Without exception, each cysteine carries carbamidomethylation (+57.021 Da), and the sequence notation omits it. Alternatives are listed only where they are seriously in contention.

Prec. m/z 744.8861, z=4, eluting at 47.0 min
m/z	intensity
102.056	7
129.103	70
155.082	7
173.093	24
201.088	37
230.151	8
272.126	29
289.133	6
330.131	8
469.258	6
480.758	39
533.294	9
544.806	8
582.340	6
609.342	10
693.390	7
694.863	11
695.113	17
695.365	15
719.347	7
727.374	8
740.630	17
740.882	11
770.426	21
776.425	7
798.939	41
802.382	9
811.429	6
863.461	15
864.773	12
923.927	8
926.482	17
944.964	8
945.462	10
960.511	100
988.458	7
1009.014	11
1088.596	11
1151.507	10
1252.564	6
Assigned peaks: 469.258 [y3+ +FFR]; 582.340 [y4+ +L]; 776.425 [y6+ +GH]; 863.461 [y7+ +S]; 960.511 [y8+ +P]; 480.758 [y8++]; 1088.596 [y9+ +K]; 544.806 [y9++]; 693.390 [y12++ +PTV]; 770.426 [y14++ +PG]; 798.939 [y15++ +G]; 609.342 [y17+++ +TK]; 811.429 [y22+++]; 864.773 [y23+++ +C]; 694.863 [y25++++ +AL]; 201.088 [b2+ +AE]; 272.126 [b3+ +A]; 802.382 [b7+]; 1151.507 [b10+ +YGE]; 1252.564 [b11+ +T]; 719.347 [b13++ +KG]; 944.964 [b18++]; 1009.014 [b19++ +K]; 173.093 [a2+]; 740.630 [p-NH3++++]; 155.082 [GP internal]; 230.151 [TK internal]; 289.133 [CK internal]; 102.056 [immonium E]; 695.113 [y25++++ isotope]; 695.365 [y25++++ 2nd isotope]; 740.882 [p-NH3++++ isotope]; 945.462 [b18++ isotope]
Assignment: AEALCKEYGETKGPGPTVKPSGHLFFR
Confidence in the match: very high, 99%
Modified residues: only the fixed ones
Formula: C134H206N36O39S
Calculated mass: 2975.4964 Da
Precursor mass error: +6.4 ppm
Intensity explained: 81%
Bond coverage: 16 of 26
Organism: Homo sapiens
Measured neutral mass: 2975.515 Da
Order taken from the database: A1-E2, K6-E7, Y8-E10, P14-G15, P16-V18, G22-H23, F25-R27

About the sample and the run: The sample under study is from Homo sapiens. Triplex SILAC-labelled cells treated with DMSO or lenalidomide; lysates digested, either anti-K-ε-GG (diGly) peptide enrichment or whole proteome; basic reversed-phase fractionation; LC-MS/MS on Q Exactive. Sample details: extract: whole proteome; method: triplex SILAC (light/medium/heavy), basic reversed-phase fractionation, Q Exactive; silac mix: light DMSO, medium lenalidomide 1 uM, heavy lenalidomide 10 uM; fraction: 13. Digested with trypsin. Peptides were fragmented with HCD.